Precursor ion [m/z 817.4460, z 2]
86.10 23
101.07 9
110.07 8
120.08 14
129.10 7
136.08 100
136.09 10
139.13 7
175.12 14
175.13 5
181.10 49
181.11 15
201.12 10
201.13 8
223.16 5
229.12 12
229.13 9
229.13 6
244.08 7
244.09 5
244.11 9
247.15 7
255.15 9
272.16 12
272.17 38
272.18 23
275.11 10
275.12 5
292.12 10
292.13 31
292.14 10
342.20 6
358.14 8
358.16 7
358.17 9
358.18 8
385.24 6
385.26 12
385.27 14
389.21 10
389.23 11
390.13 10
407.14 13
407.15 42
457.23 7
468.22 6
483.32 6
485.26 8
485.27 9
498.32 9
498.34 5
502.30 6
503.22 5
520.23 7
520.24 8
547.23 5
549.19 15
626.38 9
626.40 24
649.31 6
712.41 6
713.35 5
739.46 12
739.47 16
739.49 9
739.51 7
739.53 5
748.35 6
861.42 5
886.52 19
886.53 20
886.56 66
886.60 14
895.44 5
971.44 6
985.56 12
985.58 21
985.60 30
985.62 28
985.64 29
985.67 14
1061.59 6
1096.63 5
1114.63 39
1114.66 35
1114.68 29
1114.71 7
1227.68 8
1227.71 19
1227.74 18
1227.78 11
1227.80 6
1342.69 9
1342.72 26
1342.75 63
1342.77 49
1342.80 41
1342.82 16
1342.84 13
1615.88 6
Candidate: YQDLEVFLQLLPR (near certain)
Chemical formula: C77H120N18O21
Calculated mass: 1632.8875 Da
Precursor error: -6.2 ppm
Explained intensity: 38%
Bonds covered: 11 of 12
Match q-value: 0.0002
Measured neutral mass: 1632.877 Da
Residues the ladder does not order: Y1-Q2
Peaks accounted for:
86.10  immonium L/I
101.07  immonium Q
120.08  immonium F
136.08  immonium Y
175.12  y1
255.15  y2-17
272.17  y2
292.13  b2
342.20  int. LEV
385.26  y3
390.13  b3-17
407.15  b3
457.23  int. DLEV
498.34  y4
503.22  b4-17
520.24  b4
626.40  y5
739.47  y6
748.35  b6
886.56  y7
985.62  y8
1096.63  y9-18
1114.66  y9
1227.74  y10
1342.77  y11

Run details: The sample was taken from Streptomyces globisporus. Enzyme used for proteolysis: trypsin. What were the spectra measured on? TripleTOF 5600.